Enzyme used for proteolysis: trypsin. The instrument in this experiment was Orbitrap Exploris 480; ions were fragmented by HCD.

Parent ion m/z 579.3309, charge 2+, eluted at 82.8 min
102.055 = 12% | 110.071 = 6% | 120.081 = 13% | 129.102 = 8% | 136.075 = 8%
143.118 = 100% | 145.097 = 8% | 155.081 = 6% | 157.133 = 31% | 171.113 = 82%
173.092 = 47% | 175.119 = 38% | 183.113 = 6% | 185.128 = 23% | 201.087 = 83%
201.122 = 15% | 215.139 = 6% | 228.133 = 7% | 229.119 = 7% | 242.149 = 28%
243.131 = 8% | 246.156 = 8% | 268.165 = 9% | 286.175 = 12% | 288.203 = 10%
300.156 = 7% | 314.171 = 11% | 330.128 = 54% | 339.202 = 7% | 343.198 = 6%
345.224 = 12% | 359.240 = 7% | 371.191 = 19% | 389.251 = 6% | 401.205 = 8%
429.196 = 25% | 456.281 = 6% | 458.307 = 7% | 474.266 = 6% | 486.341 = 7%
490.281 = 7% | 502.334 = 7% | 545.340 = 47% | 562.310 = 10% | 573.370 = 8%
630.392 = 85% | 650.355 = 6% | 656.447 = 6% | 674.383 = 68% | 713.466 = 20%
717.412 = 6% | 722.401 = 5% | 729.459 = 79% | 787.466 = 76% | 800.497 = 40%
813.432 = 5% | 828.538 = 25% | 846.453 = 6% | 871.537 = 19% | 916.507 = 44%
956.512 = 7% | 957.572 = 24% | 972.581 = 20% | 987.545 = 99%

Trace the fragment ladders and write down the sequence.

Precursor (2+) at m/z 579.3309: neutral mass 1156.647 Da.

y ions read from the C-terminal end; the starting point is water plus a proton (19.018):
y1 175.119: +156.101 = R
y2 246.156: +71.037 = A
y3 345.224: +99.068 = V
y4 458.307: +113.083 = L/I
y5 545.340: +87.033 = S
y6 674.383: +129.043 = E
y7 787.466: +113.083 = L/I
y8 916.507: +129.041 = E
y9 987.545: +71.038 = A
Subtract the last y ion from the whole peptide (MH+): 170.11 = possibly A + V, or G + L/I (order not shown)

b series | from N-terminus | start H+ (1.007):
b2 171.113: +170.106 = possibly A + V, or G + L/I (order not shown)
b3 242.149: +71.036 = A
b4 371.191: +129.042 = E
b 813.432: +442.241 = a stretch of undetermined residues
From: last b ion; to: whole peptide (MH+ - H2O); difference: 326.21 = a stretch of undetermined residues

These steps get as far as [gap 170.106]AELESLVAR, leaving the gaps open. Leu and Ile weigh the same, so both are written L.

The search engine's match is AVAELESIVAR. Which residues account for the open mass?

Gap 170.106 -> AV (170.106)
Total: 1156.645 Da calculated, 1156.647 Da from the precursor.

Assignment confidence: 99%
Labelled peaks:
  143.118 a_2+
  987.545 y_9+
  201.087 int AE
  171.113 b_2+
  787.466 y_7+
  674.383 y_6+
  173.092 int AE-CO
  545.340 y_5+
  916.507 y_8+
  175.119 y_1+
  242.149 b_3+
  371.191 b_4+
  201.122 int SI
  345.224 y_3+
  102.055 Imm-E
  314.171 int AEL
  246.156 y_2+
  243.131 int EL
  458.307 y_4+
  300.156 int VAE
  215.139 int EL-CO
  183.113 int SI-H2O
  343.198 a_4+
  813.432 b_8+
Further peaks fit a co-eluting peptide: ALTASGGIVVLR/2 at m/z 578.86, with b_2+ 185.128, b_3+ 286.175, y_2+ 288.203, y_4+ 486.341, y_6+ 656.447, y_7+ 713.466, y_8+ 800.497, y_9+ 871.537, y_10+ 972.581